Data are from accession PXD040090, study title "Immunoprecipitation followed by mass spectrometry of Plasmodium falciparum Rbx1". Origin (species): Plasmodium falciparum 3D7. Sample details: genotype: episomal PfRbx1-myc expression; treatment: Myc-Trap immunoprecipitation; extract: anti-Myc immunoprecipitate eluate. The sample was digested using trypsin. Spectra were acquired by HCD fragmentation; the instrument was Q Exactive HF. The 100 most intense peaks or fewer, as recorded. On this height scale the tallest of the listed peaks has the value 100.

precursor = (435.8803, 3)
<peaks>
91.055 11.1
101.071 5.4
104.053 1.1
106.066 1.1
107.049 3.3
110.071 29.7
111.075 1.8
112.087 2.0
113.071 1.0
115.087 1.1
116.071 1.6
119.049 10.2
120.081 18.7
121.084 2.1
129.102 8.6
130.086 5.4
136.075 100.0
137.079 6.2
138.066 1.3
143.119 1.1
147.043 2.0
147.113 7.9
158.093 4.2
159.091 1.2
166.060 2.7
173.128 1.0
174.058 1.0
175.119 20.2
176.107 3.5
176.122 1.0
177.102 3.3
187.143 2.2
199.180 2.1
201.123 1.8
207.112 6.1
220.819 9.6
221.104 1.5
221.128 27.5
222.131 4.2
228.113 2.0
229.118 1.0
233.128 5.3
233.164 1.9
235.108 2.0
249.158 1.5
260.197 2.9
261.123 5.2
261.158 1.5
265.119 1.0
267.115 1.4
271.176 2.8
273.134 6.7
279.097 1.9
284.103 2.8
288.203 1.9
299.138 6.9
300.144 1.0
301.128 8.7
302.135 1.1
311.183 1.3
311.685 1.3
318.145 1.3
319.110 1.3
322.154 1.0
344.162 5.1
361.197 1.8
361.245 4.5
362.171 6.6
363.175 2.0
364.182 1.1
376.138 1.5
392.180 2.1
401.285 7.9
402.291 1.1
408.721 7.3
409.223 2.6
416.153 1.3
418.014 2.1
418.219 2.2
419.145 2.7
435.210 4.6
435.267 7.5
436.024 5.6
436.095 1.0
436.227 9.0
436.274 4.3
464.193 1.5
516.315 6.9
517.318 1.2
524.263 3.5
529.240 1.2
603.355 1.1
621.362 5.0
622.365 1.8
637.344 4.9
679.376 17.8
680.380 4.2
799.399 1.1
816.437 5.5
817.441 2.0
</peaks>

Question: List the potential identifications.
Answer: {"YYYHYDLLR": 0.99}

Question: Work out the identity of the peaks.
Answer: 110.071 -> Imm-H, 111.075 -> Imm-H 13C, 112.087 -> Imm-R-NH3, 136.075 -> Imm-Y, 137.079 -> Imm-Y 13C, 158.093 -> y1-NH3+, 175.119 -> y1+, 176.122 -> y1+ 13C, 201.123 -> internal DL-CO, 229.118 -> internal DL, 271.176 -> y2-NH3+, 273.134 -> internal YH-CO, 279.097 -> internal YD, 288.203 -> y2+, 299.138 -> a2+, 300.144 -> a2+ 13C, 301.128 -> internal YH, 302.135 -> internal YH 13C, 392.180 -> internal YDL, 401.285 -> y3+, 402.291 -> y3+ 13C, 408.721 -> y6++, 409.223 -> y6++ 13C, 416.153 -> internal HYD, 464.193 -> internal YYH, 516.315 -> y4+, 517.318 -> y4+ 13C, 529.240 -> internal HYDL, 679.376 -> y5+, 680.380 -> y5+ 13C, 816.437 -> y6+, 817.441 -> y6+ 13C

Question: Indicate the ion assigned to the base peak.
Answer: m/z 136.075 is assigned as Imm-Y, that is, the immonium ion of tyrosine.

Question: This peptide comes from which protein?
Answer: serine--tRNA ligase (PF3D7_0717700, Q8IBS3), residues 177 to 185.

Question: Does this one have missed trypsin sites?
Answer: The peptide contains none.

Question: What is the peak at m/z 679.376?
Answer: That's y5+ at m/z 679.376, in other words the last 5 residues (YDLLR), charge 1+.